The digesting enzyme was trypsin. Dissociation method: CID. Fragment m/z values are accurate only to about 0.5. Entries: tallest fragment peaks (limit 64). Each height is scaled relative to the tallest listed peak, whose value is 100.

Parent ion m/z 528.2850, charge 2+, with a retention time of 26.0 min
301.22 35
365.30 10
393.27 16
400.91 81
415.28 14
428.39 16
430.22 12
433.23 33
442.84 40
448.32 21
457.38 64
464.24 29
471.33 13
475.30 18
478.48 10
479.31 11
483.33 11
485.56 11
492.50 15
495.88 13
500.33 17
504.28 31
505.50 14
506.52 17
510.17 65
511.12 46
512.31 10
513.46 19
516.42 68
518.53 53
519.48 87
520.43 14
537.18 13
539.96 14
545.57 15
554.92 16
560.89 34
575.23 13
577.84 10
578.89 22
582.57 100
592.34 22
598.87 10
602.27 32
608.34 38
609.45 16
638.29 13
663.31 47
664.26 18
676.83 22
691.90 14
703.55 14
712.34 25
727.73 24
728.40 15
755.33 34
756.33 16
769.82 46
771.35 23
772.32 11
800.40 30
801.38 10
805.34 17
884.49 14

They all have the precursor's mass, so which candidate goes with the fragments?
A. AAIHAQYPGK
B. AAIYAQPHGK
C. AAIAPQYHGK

(A)

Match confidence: 99%
Peak labels:
301.22	y3
365.30	a4
393.27	b4
400.91	y7++
457.38	y8++
464.24	y4 or b5
519.48	prec-H2O++
575.23	b6-NH3 or y5-NH3
592.34	y5 or b6
663.31	y6
664.26	y6 M+1
755.33	b7
756.33	b7 M+1
800.40	y7
801.38	y7 M+1